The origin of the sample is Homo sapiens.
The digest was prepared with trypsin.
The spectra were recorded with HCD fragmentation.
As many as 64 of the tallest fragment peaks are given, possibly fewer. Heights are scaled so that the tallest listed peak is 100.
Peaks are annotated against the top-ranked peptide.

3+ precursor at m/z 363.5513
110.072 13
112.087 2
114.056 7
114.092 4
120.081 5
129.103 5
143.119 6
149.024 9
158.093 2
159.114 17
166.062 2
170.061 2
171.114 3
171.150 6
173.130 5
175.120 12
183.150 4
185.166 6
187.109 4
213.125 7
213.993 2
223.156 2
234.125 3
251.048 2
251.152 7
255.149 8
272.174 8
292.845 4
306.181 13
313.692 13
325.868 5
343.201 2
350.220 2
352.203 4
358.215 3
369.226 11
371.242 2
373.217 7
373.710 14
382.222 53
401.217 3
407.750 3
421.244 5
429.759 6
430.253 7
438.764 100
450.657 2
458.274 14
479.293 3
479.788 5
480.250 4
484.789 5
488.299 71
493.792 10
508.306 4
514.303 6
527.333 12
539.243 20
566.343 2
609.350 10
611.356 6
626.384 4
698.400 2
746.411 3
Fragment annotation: 175.12 = y1 +R, 272.17 = y2 +P, 369.23 = y3 +P, 313.69 = y5++ +TR, 382.22 = y6++ +H, 438.76 = y7++ +L, 292.85 = y7+++, 488.30 = y8++ +V, 325.87 = y8+++, 114.06 = b1 +(+42.01)-A, 213.13 = b2 +V, 158.09 = y1-NH3, 255.15 = y2-NH3, 352.20 = y3-NH3, 508.31 = y4-NH3, 609.35 = y5-NH3, 746.41 = y6-NH3, 373.22 = y6-H2O++, 373.71 = y6-NH3++, 429.76 = y7-H2O++, 430.25 = y7-NH3++, 479.29 = y8-H2O++, 479.79 = y8-NH3++, 223.16 = int LH-CO, 251.15 = int LH, 350.22 = int VLH, 110.07 = imm. H, 112.09 = imm. R-NH3
What it could be:
  (+42.01)-AVLHTRPPR - 0.99
Modifications: acetylation on the N-terminus | Elemental formula: C48H81N17O12 | Calculated monoisotopic mass: 1087.6251 Da | Precursor mass error: +6.4 ppm | Share of listed intensity explained: 66% | Backbone bonds with an ion: 7 of 8 | Taxon: Homo sapiens | Observed mass: 1087.632 Da